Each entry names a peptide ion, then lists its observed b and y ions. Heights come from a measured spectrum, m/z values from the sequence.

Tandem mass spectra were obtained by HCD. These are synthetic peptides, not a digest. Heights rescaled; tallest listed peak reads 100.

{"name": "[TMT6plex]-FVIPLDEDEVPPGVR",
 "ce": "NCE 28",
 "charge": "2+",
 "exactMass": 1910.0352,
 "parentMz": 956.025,
 "data": [[175.119, 9, "y1"], [274.187, 1, "y2"], [377.239, 33, "b1"], [428.262, 2, "y4"], [476.307, 62, "b2"], [525.314, 28, "y5"], [589.391, 100, "b3"], [624.383, 13, "y6"], [661.833, 2, "y12^2"], [718.375, 1, "y13^2"], [753.425, 20, "y7"], [799.528, 3, "b5"], [868.452, 4, "y8"], [914.555, 14, "b6"], [997.495, 16, "y9"], [1043.597, 2, "b7"], [1112.522, 2, "y10"], [1158.624, 6, "b8"], [1287.667, 4, "b9"], [1322.659, 31, "y12"], [1386.735, 7, "b10"], [1435.743, 5, "y13"], [1534.811, 2, "y14"]]}

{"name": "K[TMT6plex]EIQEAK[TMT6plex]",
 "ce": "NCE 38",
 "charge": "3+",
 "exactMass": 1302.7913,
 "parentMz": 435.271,
 "data": [[224.160, 3, "y2^2"], [244.158, 2, "b2^2"], [376.276, 41, "y1"], [447.313, 45, "y2"], [487.308, 100, "b2"], [576.355, 35, "y3"], [600.392, 24, "b3"], [704.414, 8, "y4"], [728.450, 3, "b4"]]}

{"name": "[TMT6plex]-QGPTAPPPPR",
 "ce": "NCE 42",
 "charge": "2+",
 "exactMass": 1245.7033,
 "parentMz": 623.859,
 "data": [[175.119, 22, "y1"], [272.172, 10, "y2"], [282.169, 1, "y5^2"], [358.229, 53, "b1"], [369.224, 15, "y3"], [415.250, 27, "b2"], [466.277, 20, "y4"], [512.303, 2, "b3"], [563.330, 51, "y5"], [613.351, 29, "b4"], [634.367, 9, "y6"], [684.388, 100, "b5"], [735.415, 3, "y7"], [781.441, 6, "b6"], [832.468, 12, "y8"], [889.489, 28, "y9"]]}

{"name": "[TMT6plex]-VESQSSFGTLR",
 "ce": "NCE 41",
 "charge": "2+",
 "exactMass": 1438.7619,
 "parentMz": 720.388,
 "data": [[175.119, 100, "y1"], [288.203, 11, "y2"], [329.239, 34, "b1"], [389.251, 5, "y3"], [446.272, 10, "y4"], [458.281, 41, "b2"], [545.313, 21, "b3"], [593.341, 10, "y5"], [673.372, 30, "b4"], [680.373, 10, "y6"], [760.404, 28, "b5"], [767.405, 12, "y7"], [847.436, 29, "b6"], [895.463, 6, "y8"], [982.495, 26, "y9"], [994.504, 6, "b7"], [1051.526, 14, "b8"], [1111.538, 20, "y10"], [1152.573, 4, "b9"], [1265.657, 11, "b10"]]}

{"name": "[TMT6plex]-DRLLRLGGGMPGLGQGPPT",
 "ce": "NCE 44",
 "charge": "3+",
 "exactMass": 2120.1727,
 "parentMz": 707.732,
 "data": [[120.066, 3, "y1"], [217.118, 100, "y2"], [251.153, 1, "b2^2"], [314.171, 58, "y3"], [345.197, 26, "b1"], [371.193, 3, "y4"], [442.287, 3, "b5^2"], [501.298, 5, "b2"], [527.340, 1, "b7^2"], [555.851, 2, "b8^2"], [584.362, 11, "b9^2"], [614.382, 1, "b3"], [649.882, 11, "b10^2"], [726.919, 30, "b12^2"], [783.461, 4, "b13^2"], [811.972, 14, "b14^2"], [876.001, 4, "b15^2"], [904.512, 2, "b16^2"]]}

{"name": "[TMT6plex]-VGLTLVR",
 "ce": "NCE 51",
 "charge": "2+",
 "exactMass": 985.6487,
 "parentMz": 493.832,
 "data": [[175.119, 100, "y1"], [274.187, 9, "y2"], [329.239, 29, "b1"], [386.260, 78, "b2"], [387.271, 12, "y3"], [488.319, 4, "y4"], [499.344, 77, "b3"], [600.392, 37, "b4"], [601.403, 8, "y5"], [658.425, 6, "y6"], [713.476, 3, "b5"]]}

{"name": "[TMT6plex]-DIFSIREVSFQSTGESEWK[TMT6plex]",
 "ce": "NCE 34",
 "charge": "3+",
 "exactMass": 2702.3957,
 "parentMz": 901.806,
 "data": [[345.197, 88, "b1"], [346.202, 12, "y3^2"], [376.276, 100, "y1"], [458.281, 25, "b2"], [481.287, 12, "b6^2"], [545.808, 10, "b7^2"], [562.355, 48, "y2"], [595.343, 6, "b8^2"], [605.350, 17, "b3"], [638.859, 6, "b9^2"], [691.398, 15, "y3"], [692.382, 25, "b4"], [712.393, 8, "b10^2"], [776.422, 15, "b11^2"], [778.430, 31, "y4"], [805.466, 13, "b5"], [819.938, 6, "b12^2"], [898.973, 8, "b14^2"], [949.976, 8, "y14^2"], [963.494, 17, "b15^2"], [964.494, 19, "y6"], [1007.010, 8, "b16^2"], [1065.541, 10, "y7"], [1071.531, 13, "b17^2"], [1123.568, 6, "y17^2"], [1152.573, 19, "y8"], [1164.571, 6, "b18^2"], [1180.110, 15, "y18^2"], [1189.678, 4, "b8"], [1280.632, 6, "y9"]]}